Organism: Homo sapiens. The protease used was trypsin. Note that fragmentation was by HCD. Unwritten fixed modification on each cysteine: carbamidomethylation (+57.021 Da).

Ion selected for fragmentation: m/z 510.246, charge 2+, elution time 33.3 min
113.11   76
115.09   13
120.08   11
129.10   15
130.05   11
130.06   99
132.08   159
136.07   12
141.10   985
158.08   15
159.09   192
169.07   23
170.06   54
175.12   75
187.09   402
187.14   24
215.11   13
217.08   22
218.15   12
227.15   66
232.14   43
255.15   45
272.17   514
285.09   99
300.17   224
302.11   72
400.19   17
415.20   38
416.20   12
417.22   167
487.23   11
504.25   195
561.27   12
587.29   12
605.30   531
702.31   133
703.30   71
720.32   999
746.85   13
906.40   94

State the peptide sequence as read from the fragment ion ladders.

Neutral mass 1018.477 Da (precursor m/z 510.246, 2+).

Reading the y ions from the C-terminus, with water plus a proton (19.018) as the start:
y1 175.12: +156.10 = R
y2 232.14: +57.02 = G
y4 417.22: +185.08 = a gap (could be A + N, or G + Q, in either order)
y5 504.25: +87.03 = S
y6 605.30: +101.05 = T
y7 720.32: +115.02 = D
y8 906.40: +186.08 = W
Step from the final y ion to the whole peptide (MH+): 113.08 = L/I

Stepping through the b ions from the N-terminus, beginning from a proton (1.007):
b2 300.17: +299.16 = a gap (could be L/I + W, in either order)
b3 415.20: +115.03 = D

What the steps support is LWDTS<185.08>GR; they leave the rest open. I and L are not distinguished.

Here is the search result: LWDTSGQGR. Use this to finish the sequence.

GQ weighs 185.080, for the gap of 185.08.
The whole peptide comes to 1018.483 Da, against 1018.477 measured.

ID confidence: almost certain
Peak assignments:
mz,ion
720.32,y7
605.30,y6
272.17,a2
300.17,b2
504.25,y5
159.09,imm(W)
417.22,y4
702.31,y7-H2O
906.40,y8
175.12,y1
302.11,internal-WD
703.30,y7-NH3
232.14,y2
415.20,b3
217.08,internal-DT
400.19,y4-NH3
215.11,y2-NH3
587.29,y6-H2O
487.23,y5-NH3